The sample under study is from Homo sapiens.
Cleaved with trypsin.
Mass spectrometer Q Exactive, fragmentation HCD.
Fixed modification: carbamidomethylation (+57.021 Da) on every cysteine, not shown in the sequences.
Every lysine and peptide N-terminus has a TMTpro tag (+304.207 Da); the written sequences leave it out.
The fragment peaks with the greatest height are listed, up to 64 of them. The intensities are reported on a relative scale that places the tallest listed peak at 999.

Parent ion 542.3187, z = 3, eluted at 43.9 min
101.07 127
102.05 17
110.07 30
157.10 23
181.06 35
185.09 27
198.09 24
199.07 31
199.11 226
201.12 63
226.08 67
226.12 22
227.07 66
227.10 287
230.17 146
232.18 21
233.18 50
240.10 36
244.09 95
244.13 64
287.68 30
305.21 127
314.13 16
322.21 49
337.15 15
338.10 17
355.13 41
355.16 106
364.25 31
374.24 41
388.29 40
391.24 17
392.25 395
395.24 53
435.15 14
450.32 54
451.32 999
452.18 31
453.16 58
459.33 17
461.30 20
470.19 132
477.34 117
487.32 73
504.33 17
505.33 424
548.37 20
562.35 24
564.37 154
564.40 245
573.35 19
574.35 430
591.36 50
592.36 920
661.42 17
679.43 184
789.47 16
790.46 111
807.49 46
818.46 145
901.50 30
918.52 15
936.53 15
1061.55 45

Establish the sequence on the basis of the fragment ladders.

Given a precursor m/z of 542.3187 and a charge of 3+, the neutral mass equals 1623.934 Da.

y ions read from the C-terminal end; the starting point is water plus a proton (19.018):
y1 451.32: +432.30 = K(+304.21)
y2 564.40: +113.08 = L/I
y3 679.43: +115.03 = D
y4 807.49: +128.06 = Q
y5 936.53: +129.04 = E
Delta mass, final y ion to intact peptide (MH+): 688.41 = an unresolved gap

b ladder as read from the N-terminus, with a proton (1.007) as the base:
b1 392.25: +391.24 = S with the terminal +304.21
b2 505.33: +113.08 = L/I
b3 592.36: +87.03 = S
b5 818.46: +226.10 = possibly E + P (order not shown)
b7 1061.55: +243.09 = possibly D + Q, or E + N, or G + W (order not shown)
Gap between the last b ion and the whole peptide (MH+, less water): 545.38 = possibly K(+304.21) + L/I (order not shown)

The complement of y 936.53 lies 97.06 from b 592.36: P

So the match is SLSPEQDIK, and its mass works out to 1623.933 Da. The ladders do not distinguish L from I.

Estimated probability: 0.99
Annotated peaks:
101.07 → Imm-Q
102.05 → Imm-E
157.10 → internal SP-CO
185.09 → internal SP
199.11 → internal PE-CO
201.12 → internal LS
227.10 → internal PE
244.09 → internal QD
305.21 → whole tag
314.13 → internal SPE
337.15 → internal PEQ-H2O
355.16 → internal PEQ
364.25 → a(1)
392.25 → b(1)
395.24 → y(4)-H2O++
451.32 → y(1)
470.19 → internal PEQD
477.34 → a(2)
487.32 → b(2)-H2O
505.33 → b(2)
564.37 → a(3)
564.40 → y(2)
574.35 → b(3)-H2O
592.36 → b(3)
661.42 → y(3)-H2O
679.43 → y(3)
789.47 → y(4)-H2O
790.46 → y(4)-NH3
807.49 → y(4)
818.46 → b(5)
918.52 → y(5)-H2O
936.53 → y(5)
1061.55 → b(7)